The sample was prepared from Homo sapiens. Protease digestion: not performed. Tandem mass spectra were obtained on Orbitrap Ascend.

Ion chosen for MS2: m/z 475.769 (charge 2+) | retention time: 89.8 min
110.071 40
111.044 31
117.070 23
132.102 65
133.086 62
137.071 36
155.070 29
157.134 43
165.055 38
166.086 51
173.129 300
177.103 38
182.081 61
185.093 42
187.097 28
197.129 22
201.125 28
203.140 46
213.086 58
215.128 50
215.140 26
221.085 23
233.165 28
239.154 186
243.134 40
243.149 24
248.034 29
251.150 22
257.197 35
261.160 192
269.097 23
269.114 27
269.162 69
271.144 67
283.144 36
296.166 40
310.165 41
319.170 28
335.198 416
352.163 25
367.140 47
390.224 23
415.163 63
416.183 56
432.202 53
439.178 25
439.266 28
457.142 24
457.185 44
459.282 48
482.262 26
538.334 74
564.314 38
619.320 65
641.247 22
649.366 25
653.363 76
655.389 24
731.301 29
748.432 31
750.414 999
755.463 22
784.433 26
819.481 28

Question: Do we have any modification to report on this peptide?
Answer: Negative.

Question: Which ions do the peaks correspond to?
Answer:
| m/z | ion |
|---|---|
| 110.071 | H immonium |
| 132.102 | y1 |
| 173.129 | a2 |
| 201.125 | b2 |
| 251.150 | y2-H2O |
| 269.162 | y2 |
| 439.266 | y4 |
| 482.262 | int PDVGL |
| 538.334 | y5 |
| 619.320 | int PDVGLH |
| 653.363 | y6 |
| 750.414 | y7 |

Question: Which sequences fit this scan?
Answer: {"SIPDVGLHL": "99%"}

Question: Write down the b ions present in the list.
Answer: b2.